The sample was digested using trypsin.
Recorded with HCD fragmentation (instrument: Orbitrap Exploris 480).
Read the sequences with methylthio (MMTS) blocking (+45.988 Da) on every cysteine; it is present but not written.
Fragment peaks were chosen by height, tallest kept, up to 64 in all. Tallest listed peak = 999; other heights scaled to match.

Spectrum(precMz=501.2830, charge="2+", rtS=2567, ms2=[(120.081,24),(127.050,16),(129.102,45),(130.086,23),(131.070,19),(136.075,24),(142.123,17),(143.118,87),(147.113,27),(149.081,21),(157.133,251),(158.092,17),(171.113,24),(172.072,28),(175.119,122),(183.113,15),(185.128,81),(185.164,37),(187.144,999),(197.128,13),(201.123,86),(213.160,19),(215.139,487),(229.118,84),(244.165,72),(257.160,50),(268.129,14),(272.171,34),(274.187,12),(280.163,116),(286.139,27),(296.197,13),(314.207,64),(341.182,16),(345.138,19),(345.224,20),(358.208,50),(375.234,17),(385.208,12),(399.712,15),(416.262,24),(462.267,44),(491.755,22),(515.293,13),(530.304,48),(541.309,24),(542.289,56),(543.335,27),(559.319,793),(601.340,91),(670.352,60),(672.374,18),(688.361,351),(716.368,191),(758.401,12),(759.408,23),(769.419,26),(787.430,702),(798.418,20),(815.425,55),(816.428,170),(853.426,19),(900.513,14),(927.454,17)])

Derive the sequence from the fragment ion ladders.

The precursor ion at m/z 501.2830 carries charge 2+, so its neutral mass is 1000.551 Da.

y-ion ladder, read starting at the C-terminus, from H2O plus a proton (19.018):
y1 175.119: +156.101 = R
y2 274.187: +99.068 = V
y3 375.234: +101.047 = T
y4 462.267: +87.033 = S
y5 559.319: +97.052 = P
y6 688.361: +129.042 = E
y7 787.430: +99.069 = V
y8 900.513: +113.083 = L/I
Subtract the last y ion from the whole peptide (MH+): 101.05 = T

Starting from a proton (1.007), the b series reads from the N-terminus:
b2 215.139: +214.132 = a gap that fits L/I + T (order open)
b3 314.207: +99.068 = V

The matching sequence is TLVEPSTVR, which has a calculated mass of 1000.555 Da. Caveat: nothing in these steps tells L from I.

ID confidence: 99%
Assigned peaks: 158.09 (y1-17); 175.12 (y1); 183.11 (TV-18 internal); 185.16 (LV-28 internal); 187.14 (a2); 197.13 (b2-18); 201.12 (TV internal); 213.16 (LV internal); 215.14 (b2); 229.12 (VE internal); 257.16 (y2-17); 268.13 (PST-18 internal); 274.19 (y2); 280.16 (y5^2); 286.14 (PST internal); 296.20 (b3-18); 314.21 (b3); 358.21 (y3-17); 375.23 (y3); 385.21 (PSTV internal); 462.27 (y4); 541.31 (y5-18); 542.29 (y5-17); 559.32 (y5); 670.35 (y6-18); 688.36 (y6); 769.42 (y7-18); 787.43 (y7); 900.51 (y8)